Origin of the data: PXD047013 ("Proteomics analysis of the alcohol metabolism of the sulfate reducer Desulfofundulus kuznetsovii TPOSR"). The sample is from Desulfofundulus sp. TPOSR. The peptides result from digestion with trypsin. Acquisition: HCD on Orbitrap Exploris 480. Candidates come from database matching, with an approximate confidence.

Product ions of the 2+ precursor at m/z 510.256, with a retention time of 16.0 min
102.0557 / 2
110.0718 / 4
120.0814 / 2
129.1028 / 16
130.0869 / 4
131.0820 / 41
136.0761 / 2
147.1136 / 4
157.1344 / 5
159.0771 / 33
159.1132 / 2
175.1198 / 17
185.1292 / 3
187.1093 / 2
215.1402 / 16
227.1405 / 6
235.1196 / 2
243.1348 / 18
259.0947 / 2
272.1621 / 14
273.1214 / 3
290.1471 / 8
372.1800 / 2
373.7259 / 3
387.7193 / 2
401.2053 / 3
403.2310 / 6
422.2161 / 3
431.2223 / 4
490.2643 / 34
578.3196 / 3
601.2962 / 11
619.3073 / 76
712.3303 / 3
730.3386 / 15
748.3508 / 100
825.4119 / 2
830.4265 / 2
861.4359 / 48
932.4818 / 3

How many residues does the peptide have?
A total of 9 residues.

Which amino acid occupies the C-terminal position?
The residue is arginine (R).

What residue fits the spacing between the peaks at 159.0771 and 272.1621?
The gap comes to 113.0850. The residue that fits is leucine or isoleucine (L/I), residue mass 113.0841.

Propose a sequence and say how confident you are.
SALEESIDR
Confidence: 0.99

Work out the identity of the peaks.
175.1198 [y1+]; 290.1471 [y2+]; 403.2310 [y3+]; 490.2643 [y4+]; 619.3073 [y5+]; 748.3508 [y6+]; 861.4359 [y7+]; 431.2223 [y7++]; 932.4818 [y8+]; 159.0771 [b2+]; 272.1621 [b3+]; 401.2053 [b4+]; 273.1214 [y2-NH3+]; 601.2962 [y5-H2O+]; 730.3386 [y6-H2O+]; 422.2161 [y7-H2O++]; 131.0820 [a2+]; 157.1344 [int(AL-CO)]; 185.1292 [int(AL)]; 215.1402 [int(LE-CO)]; 243.1348 [int(LE)]; 259.0947 [int(EE)]; 372.1800 [int(LEE)]; 102.0557 [immonium E]

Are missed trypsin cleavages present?
The peptide contains none.

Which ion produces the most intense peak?
The ion at m/z 748.3508 is y6+, corresponding to the last 6 residues (EESIDR), charge 1+.

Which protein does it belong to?
NAD(P)-dependent iron-only hydrogenase diaphorase component flavoprotein (SAMN02745219_01251, A0A1M6EML6, Desulfofundulus thermosubterraneus), residues 26 to 34.